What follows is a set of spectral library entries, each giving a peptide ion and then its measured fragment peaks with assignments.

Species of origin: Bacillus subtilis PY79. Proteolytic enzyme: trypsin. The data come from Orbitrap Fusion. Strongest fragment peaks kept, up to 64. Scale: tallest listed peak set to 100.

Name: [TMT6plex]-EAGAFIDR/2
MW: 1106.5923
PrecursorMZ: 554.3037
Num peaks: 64
110.07 7
112.09 2 imm R-NH3
115.09 2
116.07 3
120.08 10 imm F
136.08 7
158.06 2
175.12 40 y1
176.16 4
178.23 2
188.16 4
212.10 1
230.17 26 tag ion
233.17 2
237.12 4
248.18 6
256.17 1
259.26 100
273.12 7 y2-NH3
276.13 2 int(GAF)
290.15 2 y2
315.18 6
315.26 2
319.18 2
331.22 7 a1
347.17 3 int(AGAF)
359.21 10 b1
376.28 11
386.20 2 y3-NH3
402.26 2 a2
403.23 1 y3
414.25 5
430.25 4 b2
457.23 1
463.31 2
472.30 1
487.27 10 b3
489.36 2
530.31 7 a4
550.30 1 y4
558.31 36 b4
587.33 8
632.43 2
652.36 1
677.38 8 a5
678.36 4 y6
700.41 1
705.38 35 b5
749.40 19 y7
757.43 2
790.47 1 a6
790.55 2
818.46 6 b6
825.41 1
842.44 6
878.44 6
914.44 2
932.45 7
933.49 16 b7
949.47 63
1000.56 23
1079.68 2
1089.59 3
1107.60 91 precursor
Certainty: 0.99

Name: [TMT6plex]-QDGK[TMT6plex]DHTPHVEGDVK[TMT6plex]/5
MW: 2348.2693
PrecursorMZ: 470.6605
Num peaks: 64
110.07 29 imm H
136.08 6
166.06 3
175.12 4
176.16 3
187.11 3
188.16 3
207.12 22 int(PH-CO)
209.14 3 int(HV-CO)
230.17 35 tag ion
235.12 15 int(PH)
237.13 3 int(HV)
248.18 7
259.26 79
313.24 5
315.26 3
331.25 3
358.23 4 b1
359.25 3 y1-NH3
375.27 3
376.28 100 y1
447.31 8
473.26 15 b2
475.35 18 y2
501.29 4
530.31 3 int(DGK[TMT6plex])
538.23 3
544.37 7
575.29 2
590.37 3 y3
632.31 8
635.28 4 int(PHVEGD)
647.39 9 y4
758.43 2 y5-H2O
776.44 5 y5
844.43 7
887.54 6 b4
904.57 9
930.58 6
981.49 3
1002.56 82 b5
1038.52 3
1082.54 2
1093.62 5
1095.62 3
1111.63 30 a6
1121.61 8 b6-H2O
1139.62 50 b6
1168.65 3
1194.67 16
1196.65 46
1212.68 25 a7
1222.66 32 b7-H2O
1240.67 50 b7
1291.72 11
1293.70 15
1319.71 15 b8-H2O
1337.72 10 b8
1410.77 7
1428.78 31
1446.79 28 a9
1456.77 12 b9-H2O
1474.78 20 b9
1874.94 3 b13
Certainty: 0.99

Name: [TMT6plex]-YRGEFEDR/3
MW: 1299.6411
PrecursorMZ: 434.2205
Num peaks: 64
102.06 11 imm E
110.07 6
112.09 8 imm R-NH3
115.09 7
116.07 7
120.08 26 imm F
136.08 55 imm Y
158.09 11 y1-NH3
175.12 48 y1
179.08 14
199.07 5
230.17 34 tag ion
231.11 6
248.18 5
249.12 4
259.26 100
272.14 6 y2-H2O
273.12 7 y2-NH3
289.16 18
290.15 23 y2
355.72 7
365.24 6 a1
376.28 30
393.24 11 b1
401.18 7 y3-H2O
404.19 4
410.26 14
413.24 9
419.19 14 y3
491.30 13
504.32 5
523.35 9
532.31 11 b2-NH3
549.34 8 b2
561.34 4
566.26 19 y4
571.77 4
589.33 19 b3-NH3
604.31 4
645.38 7
648.36 6
661.33 13
667.34 4
676.35 4
677.29 5 y5-H2O
690.38 11
707.41 18 a4
718.38 19 b4-NH3
735.40 25 b4
752.32 17 y6
826.39 6
854.39 6
854.48 16 a5
882.47 6 b5
891.40 5 y7-NH3
969.41 8
983.52 18 a6
986.42 5
1011.51 10 b6
1029.53 4
1054.56 5
1126.53 9
1143.53 21
1300.65 20 precursor
Certainty: 0.99